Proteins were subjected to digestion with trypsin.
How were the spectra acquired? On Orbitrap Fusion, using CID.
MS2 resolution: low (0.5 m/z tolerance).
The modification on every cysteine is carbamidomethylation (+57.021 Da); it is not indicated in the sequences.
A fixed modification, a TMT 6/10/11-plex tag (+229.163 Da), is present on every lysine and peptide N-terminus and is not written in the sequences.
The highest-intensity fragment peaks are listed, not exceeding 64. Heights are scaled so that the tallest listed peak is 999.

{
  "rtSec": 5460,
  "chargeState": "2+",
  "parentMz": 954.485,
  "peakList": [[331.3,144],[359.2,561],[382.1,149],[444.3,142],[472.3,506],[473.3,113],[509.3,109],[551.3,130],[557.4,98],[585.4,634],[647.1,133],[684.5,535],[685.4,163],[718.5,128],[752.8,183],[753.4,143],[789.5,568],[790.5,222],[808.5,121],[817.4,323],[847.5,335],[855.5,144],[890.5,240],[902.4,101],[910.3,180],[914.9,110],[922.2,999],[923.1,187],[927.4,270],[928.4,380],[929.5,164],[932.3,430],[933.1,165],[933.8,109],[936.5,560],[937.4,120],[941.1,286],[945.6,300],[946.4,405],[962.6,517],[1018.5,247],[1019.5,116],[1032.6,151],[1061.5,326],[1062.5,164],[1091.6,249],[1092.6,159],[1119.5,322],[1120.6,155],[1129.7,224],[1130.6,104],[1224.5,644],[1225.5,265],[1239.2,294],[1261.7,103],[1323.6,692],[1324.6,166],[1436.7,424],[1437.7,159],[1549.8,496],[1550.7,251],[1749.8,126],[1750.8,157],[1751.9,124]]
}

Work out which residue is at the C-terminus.
Arginine, R.

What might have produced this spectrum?
EIIVYDENTNEPSR (99%)

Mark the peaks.
y7 = 817.4; y8 = 946.4; y9 = 1061.5; y10 = 1224.5; y11 = 1323.6; y12 = 1436.7; y13 = 1549.8; b2 = 472.3; b3 = 585.4; b4 = 684.5; b5 = 847.5; b6 = 962.6; b7 = 1091.6; a1 = 331.3; a2 = 444.3; a3 = 557.4; y3 or b1 = 359.2; p-H2O²⁺ = 945.6; b2 M+1 = 473.3; b4 M+1 = 685.4; y9 M+1 = 1062.5; b7 M+1 = 1092.6; y10 M+1 = 1225.5; y11 M+1 = 1324.6; y12 M+1 = 1437.7; y13 M+1 = 1550.7

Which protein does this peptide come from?
Dual specificity protein phosphatase 10 (DUSP10, Q9Y6W6), residues 232 to 245.

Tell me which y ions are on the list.
y7, y8, y9, y10, y11, y12 and y13.